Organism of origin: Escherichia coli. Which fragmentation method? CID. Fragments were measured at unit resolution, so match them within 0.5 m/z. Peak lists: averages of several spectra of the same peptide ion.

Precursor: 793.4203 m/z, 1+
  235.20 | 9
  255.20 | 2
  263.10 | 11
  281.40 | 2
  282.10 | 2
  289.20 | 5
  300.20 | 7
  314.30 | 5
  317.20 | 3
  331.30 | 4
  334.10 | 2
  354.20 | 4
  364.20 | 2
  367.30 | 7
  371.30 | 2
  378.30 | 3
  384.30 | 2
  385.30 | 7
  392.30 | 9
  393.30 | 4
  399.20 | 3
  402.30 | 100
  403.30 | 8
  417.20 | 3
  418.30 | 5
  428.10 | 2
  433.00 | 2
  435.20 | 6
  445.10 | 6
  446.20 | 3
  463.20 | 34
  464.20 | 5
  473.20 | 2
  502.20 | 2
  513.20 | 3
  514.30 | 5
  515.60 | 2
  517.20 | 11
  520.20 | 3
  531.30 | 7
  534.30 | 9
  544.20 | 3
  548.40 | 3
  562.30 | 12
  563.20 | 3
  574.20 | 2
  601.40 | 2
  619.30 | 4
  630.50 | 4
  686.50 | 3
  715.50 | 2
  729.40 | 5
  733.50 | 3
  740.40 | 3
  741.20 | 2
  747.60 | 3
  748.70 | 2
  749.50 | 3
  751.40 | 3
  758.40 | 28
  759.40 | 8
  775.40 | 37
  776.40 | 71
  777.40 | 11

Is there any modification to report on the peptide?
No, none to report.

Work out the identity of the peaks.
235.20: a2
263.10: b2
364.20: a3
392.30: b3
402.30: y4
403.30: y4 isotope
463.20: b4
464.20: b4 isotope
534.30: a5
562.30: b5
563.20: b5 isotope
775.40: precursor-H2O
776.40: precursor-NH3

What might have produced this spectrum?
{"YVEAVGR": "99%"}

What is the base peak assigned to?
Peak at m/z 402.30, assigned y4: the last 4 residues (AVGR), charge 1+.

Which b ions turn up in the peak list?
b2, b3, b4 and b5.

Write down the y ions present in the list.
y4.